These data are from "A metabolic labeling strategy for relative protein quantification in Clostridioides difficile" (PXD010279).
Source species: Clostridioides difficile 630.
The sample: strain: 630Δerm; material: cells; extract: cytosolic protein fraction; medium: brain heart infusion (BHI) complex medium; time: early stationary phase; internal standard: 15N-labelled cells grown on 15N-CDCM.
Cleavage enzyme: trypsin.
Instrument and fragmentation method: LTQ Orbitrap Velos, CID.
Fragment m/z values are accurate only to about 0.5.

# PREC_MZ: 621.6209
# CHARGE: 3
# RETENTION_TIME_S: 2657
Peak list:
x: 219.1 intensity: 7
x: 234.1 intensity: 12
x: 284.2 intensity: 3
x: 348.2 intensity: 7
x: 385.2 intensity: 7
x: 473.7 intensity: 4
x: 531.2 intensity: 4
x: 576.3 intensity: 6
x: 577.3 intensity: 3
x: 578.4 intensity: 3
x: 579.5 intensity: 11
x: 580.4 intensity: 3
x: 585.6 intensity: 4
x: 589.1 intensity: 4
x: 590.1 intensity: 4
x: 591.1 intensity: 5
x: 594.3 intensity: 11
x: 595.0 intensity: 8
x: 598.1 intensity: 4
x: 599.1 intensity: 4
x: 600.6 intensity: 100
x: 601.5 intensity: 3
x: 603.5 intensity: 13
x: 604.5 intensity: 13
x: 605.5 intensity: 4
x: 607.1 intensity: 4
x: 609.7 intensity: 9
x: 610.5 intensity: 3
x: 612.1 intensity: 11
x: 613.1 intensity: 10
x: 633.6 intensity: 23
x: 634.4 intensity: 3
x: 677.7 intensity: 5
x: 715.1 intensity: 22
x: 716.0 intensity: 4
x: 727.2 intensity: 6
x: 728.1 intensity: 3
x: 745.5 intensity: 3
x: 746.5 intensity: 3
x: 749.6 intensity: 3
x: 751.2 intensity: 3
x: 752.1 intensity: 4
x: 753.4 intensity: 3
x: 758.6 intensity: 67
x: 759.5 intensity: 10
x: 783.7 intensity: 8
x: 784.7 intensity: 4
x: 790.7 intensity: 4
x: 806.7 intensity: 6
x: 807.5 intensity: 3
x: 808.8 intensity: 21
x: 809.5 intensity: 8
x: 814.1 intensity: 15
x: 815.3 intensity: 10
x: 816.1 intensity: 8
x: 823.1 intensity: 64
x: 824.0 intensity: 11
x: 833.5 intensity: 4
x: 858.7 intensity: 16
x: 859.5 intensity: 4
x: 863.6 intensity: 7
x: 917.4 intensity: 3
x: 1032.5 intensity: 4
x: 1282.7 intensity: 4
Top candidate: M[Oxidation]AESYGFDISKPATN[Deamidated]SK
Confidence in the match: 0.95
Not ruled out: n/a
PTMs: oxidation on M1 and deamidation on N15; Explained intensity: 39%; Backbone bonds with an ion: 10 of 16; Source protein: Formate acetyltransferase (plfB, Q189V5); Location: 225-241; Protein's organism: Clostridioides difficile; Residues the ladder does not order: G6-F7, K11-N15, S16-K17
Peak annotations:
219.1	b2
234.1	y2
348.2	b3
473.7	y9^2
531.2	y10^2
598.1	b5
633.6	y12^2
715.1	y13^2
746.5	y7
758.6	y14^2
814.1	y15-18^2
823.1	y15^2
833.5	y8
858.7	y16^2
917.4	b8